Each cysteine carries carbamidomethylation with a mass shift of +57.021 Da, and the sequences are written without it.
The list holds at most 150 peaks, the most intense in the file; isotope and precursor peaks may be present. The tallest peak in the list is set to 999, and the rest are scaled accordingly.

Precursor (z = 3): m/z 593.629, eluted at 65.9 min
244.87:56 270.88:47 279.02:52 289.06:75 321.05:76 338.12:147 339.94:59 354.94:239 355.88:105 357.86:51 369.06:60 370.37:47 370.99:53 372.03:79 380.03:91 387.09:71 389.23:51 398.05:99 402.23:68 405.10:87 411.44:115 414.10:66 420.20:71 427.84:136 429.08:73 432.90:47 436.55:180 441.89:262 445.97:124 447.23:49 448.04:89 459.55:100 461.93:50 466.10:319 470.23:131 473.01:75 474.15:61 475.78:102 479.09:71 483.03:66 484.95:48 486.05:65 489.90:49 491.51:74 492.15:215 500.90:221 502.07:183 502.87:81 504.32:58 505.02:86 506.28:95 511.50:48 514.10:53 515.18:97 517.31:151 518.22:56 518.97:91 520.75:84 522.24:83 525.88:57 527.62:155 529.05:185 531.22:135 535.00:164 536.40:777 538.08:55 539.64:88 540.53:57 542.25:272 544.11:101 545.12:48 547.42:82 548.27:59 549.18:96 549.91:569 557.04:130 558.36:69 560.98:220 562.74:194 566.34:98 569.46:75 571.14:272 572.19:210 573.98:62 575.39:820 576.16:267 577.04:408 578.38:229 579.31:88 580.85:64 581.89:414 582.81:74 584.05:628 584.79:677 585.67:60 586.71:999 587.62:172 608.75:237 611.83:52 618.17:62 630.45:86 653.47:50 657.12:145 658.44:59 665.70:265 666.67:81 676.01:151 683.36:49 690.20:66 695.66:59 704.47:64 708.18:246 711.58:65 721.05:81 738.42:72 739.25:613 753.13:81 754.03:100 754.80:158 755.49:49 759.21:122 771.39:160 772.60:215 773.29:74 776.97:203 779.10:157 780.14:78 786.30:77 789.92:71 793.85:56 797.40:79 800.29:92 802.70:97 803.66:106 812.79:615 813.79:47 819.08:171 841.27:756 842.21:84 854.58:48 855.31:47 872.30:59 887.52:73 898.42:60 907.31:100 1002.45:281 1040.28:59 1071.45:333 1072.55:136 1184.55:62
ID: AAGATTANITQAIEQM(diox)R [0.90]
Mods: dioxidation on M16
Chemical formula: C71H123N23O28S
Intensity explained: 19%
Cleavages seen: 12 of 16
Protein match: Chaperone protein ClpB (clpB, P63285)
Residues: 128-144
Order not fixed by the main ion series: G3-A4, N8-I9, M16-R17
Matched peaks: 536.40 = b12^2, 584.05 = b13-H2O^2, 1071.45 = b12, 466.10 = y3, 708.18 = y5, 500.90 = b11^2, 436.55 = b10^2, 819.08 = y15^2, 771.39 = b9, 754.80 = y13^2, 779.10 = y6, 338.12 = y2, 1072.55 = b12 iso1, 544.11 = b7, 907.31 = y7, 372.03 = b5, 780.14 = y6 iso1, 473.01 = b6, 1184.55 = b13, 872.30 = b10, 545.12 = b7 iso1

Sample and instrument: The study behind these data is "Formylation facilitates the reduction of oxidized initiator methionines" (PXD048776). Derived from Escherichia coli. Sample details: method: C18 nanoLC, Orbitrap Fusion Lumos, positive mode, DDA CID. The peptides come from proteins digested with trypsin. MS2 fragmentation method: CID. The fragment scans are low resolution (about ±0.5 m/z).